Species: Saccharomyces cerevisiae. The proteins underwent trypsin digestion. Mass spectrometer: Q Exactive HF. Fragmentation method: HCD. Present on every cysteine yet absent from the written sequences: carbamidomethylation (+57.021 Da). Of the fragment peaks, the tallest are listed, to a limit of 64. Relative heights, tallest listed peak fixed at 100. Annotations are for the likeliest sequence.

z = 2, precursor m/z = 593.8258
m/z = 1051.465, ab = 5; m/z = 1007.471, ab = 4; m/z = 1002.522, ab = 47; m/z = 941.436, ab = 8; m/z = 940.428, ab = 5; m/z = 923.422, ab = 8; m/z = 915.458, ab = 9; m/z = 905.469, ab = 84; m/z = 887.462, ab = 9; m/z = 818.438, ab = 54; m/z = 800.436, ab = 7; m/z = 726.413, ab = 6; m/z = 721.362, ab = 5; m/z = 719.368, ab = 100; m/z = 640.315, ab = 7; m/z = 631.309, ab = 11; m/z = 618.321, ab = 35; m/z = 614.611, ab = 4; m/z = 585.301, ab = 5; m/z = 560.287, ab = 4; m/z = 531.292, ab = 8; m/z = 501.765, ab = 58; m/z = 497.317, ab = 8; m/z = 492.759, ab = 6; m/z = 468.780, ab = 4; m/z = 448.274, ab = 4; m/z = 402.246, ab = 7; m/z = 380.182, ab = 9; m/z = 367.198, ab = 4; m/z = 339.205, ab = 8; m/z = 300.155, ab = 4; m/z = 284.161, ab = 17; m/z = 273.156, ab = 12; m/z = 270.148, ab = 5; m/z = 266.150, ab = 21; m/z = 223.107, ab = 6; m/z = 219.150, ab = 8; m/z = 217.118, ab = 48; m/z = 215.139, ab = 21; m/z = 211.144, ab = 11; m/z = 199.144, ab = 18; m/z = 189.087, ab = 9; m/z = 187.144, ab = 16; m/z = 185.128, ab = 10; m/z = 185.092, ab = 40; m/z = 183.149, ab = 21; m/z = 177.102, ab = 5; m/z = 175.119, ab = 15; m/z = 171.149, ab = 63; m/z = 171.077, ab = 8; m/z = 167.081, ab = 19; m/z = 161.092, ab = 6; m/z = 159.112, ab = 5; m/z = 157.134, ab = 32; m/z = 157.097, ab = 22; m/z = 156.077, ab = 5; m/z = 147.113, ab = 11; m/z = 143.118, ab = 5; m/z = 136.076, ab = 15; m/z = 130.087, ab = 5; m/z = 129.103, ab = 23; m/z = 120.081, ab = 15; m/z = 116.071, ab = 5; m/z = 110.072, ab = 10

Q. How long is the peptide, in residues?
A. The peptide is 11 residues long.

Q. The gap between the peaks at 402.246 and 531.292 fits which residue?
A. Observed 129.046, residue mass 129.043, matched to glutamate (E).

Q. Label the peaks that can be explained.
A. 175.119: y1, 402.246: y3, 531.292: y4, 618.321: y5, 719.368: y6, 818.438: y7, 905.469: y8, 1002.522: y9, 501.765: y9(2+), 185.128: b2, 887.462: y8-H2O, 492.759: y9-H2O(2+), 157.134: a2, 157.097: internal PS-CO, 161.092: internal TS-CO, 167.081: internal PS-H2O, 171.077: internal TS-H2O, 183.149: internal LP-CO, 185.092: internal PS, 189.087: internal TS, 211.144: internal LP, 266.150: internal PSV-H2O, 284.161: internal PSV

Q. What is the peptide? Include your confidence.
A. {"ALPSVTSEQVR": "secure, 99%"}

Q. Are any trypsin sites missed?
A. Count: 0.

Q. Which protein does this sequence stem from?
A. Isoleucine--tRNA ligase, cytoplasmic (ILS1, P09436), residues 917 to 927.